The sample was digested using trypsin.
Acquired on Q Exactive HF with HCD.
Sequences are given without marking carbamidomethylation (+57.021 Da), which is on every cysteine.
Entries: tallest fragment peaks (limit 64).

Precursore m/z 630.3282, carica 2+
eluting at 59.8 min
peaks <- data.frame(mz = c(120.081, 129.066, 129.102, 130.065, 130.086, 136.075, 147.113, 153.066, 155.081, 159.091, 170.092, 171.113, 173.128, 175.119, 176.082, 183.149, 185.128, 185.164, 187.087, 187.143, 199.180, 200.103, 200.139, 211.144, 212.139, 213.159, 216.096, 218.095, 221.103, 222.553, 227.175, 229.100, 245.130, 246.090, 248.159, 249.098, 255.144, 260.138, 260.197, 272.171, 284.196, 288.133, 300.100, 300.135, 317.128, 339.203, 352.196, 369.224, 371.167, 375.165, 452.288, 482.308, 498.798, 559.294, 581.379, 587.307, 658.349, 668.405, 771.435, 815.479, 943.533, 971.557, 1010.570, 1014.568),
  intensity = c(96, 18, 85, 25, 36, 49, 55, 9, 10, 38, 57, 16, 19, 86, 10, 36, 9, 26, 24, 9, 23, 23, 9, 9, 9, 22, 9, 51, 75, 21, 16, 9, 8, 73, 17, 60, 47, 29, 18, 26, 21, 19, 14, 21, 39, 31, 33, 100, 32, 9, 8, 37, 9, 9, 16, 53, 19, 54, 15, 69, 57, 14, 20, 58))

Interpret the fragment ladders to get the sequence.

The precursor, m/z 630.3282 with charge state 2+, has neutral mass 1258.642 Da.

y-ion ladder, read starting at the C-terminus, from H2O plus a proton (19.018):
y1 175.119: +156.101 = R
y2 272.171: +97.052 = P
y3 369.224: +97.053 = P
y4 482.308: +113.084 = L/I
y5 581.379: +99.071 = V
y6 668.405: +87.026 = S
y7 815.479: +147.074 = F
y8 943.533: +128.054 = Q
y9 1014.568: +71.035 = A
Delta mass, final y ion to intact peptide (MH+): 245.08 = a gap that could be M + N

b ions, from the N-terminus, starting at a proton (1.007):
b2 246.090: +245.083 = a gap that could be M + N
b3 317.128: +71.038 = A

Combined: <gap 245.083>AQFSVLPPR. These steps give only the mass of each gap. I and L are not distinguished.

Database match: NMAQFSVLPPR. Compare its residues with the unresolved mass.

245.083: NM, 245.083 by calculation
Its calculated mass is 1258.649 Da, and the precursor gives 1258.642.

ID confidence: 0.99
Peak labels: 369.224 y3, 120.081 immonium F, 175.119 y1, 246.090 b2, 815.479 y7, 1014.568 y9, 943.533 y8, 668.405 y6, 218.095 a2, 255.144 y2-NH3, 317.128 b3, 482.308 y4, 183.149 internal-LP-CO, 352.196 y3-NH3, 272.171 y2, 185.164 internal-VL-CO, 200.103 internal-AQ, 213.159 internal-VL, 581.379 y5, 300.100 b3-NH3, 211.144 internal-LP